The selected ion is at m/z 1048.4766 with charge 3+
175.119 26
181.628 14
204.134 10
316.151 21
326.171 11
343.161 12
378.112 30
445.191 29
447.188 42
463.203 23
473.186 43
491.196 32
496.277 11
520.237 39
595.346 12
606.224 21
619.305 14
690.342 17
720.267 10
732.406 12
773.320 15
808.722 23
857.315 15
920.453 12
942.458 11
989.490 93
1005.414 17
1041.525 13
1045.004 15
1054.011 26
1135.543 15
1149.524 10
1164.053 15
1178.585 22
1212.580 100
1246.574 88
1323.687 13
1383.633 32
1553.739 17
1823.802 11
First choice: C[Pyro-carbamidomethyl]FSIDNPGYEPEVVAVHPGGDMVAVGGSDGK (70%)
Fragment assignments: {"y2": 204.134, "int. SID": 316.151, "int. PEV": 326.171, "int. IDN": 343.161, "b3": 378.112, "int. PGYE": 447.188, "a4": 463.203, "b4-H2O": 473.186, "b4": 491.196, "int. PEVVA": 496.277, "y6": 520.237, "int. PEVVAV": 595.346, "b5": 606.224, "y7": 619.305, "y8": 690.342, "b6": 720.267, "b8-NH3": 857.315, "y10": 920.453, "y21++": 989.490, "y22-H2O++": 1045.004, "y22++": 1054.011, "y23++": 1135.543, "y13": 1149.524, "y24++": 1164.053, "y25++": 1212.580, "y14": 1246.574, "y15": 1383.633, "y17": 1553.739}

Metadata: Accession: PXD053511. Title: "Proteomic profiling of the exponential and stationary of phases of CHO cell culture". The sample is from Cricetulus griseus. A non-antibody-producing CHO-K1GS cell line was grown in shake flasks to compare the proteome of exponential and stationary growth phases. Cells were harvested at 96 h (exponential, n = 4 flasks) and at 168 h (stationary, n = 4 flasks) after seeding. Recorded for this sample: strain: CHO-K1GS (non-antibody producing); material: cell pellet; medium: CD FortiCHO with 4 mM L-glutamine; treatment: cycloheximide before harvest; dose: 100 µg/ml for 5 min; time: 96 h (exponential phase). enzyme=trypsin. Fragment spectra were generated by HCD and measured on Orbitrap Eclipse.